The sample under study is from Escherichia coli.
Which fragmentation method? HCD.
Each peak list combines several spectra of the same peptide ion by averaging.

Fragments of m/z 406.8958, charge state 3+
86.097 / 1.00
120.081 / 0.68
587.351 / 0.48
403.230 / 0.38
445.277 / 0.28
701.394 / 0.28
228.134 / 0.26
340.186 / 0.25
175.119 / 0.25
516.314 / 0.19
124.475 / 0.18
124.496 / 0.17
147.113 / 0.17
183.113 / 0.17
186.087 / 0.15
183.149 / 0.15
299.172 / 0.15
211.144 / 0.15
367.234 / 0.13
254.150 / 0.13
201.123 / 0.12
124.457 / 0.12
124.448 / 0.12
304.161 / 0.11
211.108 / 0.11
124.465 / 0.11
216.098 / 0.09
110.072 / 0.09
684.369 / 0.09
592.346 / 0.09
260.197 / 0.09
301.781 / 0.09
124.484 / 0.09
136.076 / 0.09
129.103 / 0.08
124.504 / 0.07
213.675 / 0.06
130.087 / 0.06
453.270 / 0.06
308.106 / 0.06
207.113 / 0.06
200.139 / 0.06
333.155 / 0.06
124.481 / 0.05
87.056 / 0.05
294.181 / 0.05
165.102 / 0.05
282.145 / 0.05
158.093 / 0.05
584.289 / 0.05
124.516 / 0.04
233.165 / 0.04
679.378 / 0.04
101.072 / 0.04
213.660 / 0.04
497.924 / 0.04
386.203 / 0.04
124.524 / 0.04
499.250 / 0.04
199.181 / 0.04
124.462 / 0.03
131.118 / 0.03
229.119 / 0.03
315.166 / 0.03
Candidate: PLEISSFGQLK (99%)
Calculated monoisotopic mass: 1217.6656 Da
Share of listed intensity explained: 40%
Assigned peaks:
m/z 86.10: imm. L/I
m/z 101.07: imm. Q
m/z 120.08: imm. F
m/z 129.10: y1-H2O
m/z 130.09: y1-NH3
m/z 147.11: y1
m/z 183.15: a2
m/z 211.14: b2
m/z 260.20: y2
m/z 299.17: internal GQL
m/z 333.16: internal FGQ
m/z 340.19: b3
m/z 445.28: y4
m/z 453.27: b4
m/z 592.35: y5
m/z 679.38: y6